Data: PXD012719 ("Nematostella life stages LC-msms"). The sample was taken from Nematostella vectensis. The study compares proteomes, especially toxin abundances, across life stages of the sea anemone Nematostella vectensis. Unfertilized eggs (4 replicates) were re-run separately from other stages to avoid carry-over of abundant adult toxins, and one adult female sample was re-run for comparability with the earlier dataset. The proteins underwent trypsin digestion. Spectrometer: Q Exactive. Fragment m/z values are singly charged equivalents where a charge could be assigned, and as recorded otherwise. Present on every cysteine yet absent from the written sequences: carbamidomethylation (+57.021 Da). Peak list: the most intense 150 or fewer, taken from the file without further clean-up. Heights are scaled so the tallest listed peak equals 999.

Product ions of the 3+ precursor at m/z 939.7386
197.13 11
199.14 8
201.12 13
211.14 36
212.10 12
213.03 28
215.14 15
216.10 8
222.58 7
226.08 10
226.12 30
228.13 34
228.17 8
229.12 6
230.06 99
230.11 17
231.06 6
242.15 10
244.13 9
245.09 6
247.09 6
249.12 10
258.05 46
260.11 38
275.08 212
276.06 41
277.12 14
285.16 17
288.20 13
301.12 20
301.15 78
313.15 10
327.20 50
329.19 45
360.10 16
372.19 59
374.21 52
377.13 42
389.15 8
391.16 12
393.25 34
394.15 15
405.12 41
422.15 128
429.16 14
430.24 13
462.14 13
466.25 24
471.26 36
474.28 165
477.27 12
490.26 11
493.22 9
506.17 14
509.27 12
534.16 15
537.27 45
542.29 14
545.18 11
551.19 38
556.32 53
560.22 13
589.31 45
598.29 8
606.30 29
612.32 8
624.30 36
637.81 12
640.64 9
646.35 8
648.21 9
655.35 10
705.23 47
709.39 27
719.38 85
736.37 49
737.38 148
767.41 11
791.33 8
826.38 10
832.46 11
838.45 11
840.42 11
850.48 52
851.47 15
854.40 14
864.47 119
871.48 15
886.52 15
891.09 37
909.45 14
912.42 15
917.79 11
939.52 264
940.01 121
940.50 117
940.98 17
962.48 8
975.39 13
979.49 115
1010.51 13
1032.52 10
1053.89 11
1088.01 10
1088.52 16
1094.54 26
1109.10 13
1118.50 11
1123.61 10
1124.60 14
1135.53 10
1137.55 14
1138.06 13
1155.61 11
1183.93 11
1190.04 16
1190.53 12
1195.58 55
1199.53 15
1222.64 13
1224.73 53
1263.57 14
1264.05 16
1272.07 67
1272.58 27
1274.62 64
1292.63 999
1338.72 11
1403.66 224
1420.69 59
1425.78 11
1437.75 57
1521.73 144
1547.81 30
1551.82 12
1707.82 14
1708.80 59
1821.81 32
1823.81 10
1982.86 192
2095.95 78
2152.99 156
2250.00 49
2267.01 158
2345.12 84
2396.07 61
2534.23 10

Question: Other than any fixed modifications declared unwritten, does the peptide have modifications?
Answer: Negative.

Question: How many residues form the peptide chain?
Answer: Residue count: 22.

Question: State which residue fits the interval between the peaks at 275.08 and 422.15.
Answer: gap=147.07; residue=phenylalanine (F); residue mass=147.07

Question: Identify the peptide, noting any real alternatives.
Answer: CNFENGLCDWTQPTDDKFDWIR
Match probability: 0.99
Alternative assignments: none in contention

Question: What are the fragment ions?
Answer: 1292.63 [y10], 1403.66 [y11-NH3], 275.08 [b2], 1982.86 [y15], 474.28 [y3], 2267.01 [y18], 2152.99 [y17], 1521.73 [y12], 422.15 [b3], 864.47 [y6], 979.49 [y7], 2095.95 [y16], 1272.07 [y20 2+], 1274.62 [y10-H2O], 2396.07 [y19], 1420.69 [y11], 1195.58 [y9], 2250.00 [y18-NH3], 736.37 [y5], 705.23 [b6-NH3], 258.05 [b2-NH3], 589.31 [y4], 405.12 [b3-NH3], 276.06 [internal CD], 551.19 [b4], 226.12 [internal QP], 1272.58 [y20 2+ iso1], 1094.54 [y8], 301.12 [internal ENG], 285.16 [internal NGL], 230.11 [internal TQ], 1190.04 [y19-NH3 2+], 534.16 [b4-NH3], 394.15 [a3], 1263.57 [y20-NH3 2+], 277.12 [internal FE], 1707.82 [y13], 854.40 [y13 2+], 429.16 [internal PTDD], 288.20 [y2], 462.14 [internal CDW], 391.16 [internal NFE], 212.10 [internal TQ-H2O], 637.81 [y10-H2O 2+], 490.26 [y7 2+], 249.12 [internal FE-CO], 244.13 [internal DK], 648.21 [b5-NH3], 962.48 [y7-NH3], 389.15 [internal LCD], 598.29 [y9 2+], 247.09 [a2], 231.06 [internal DD]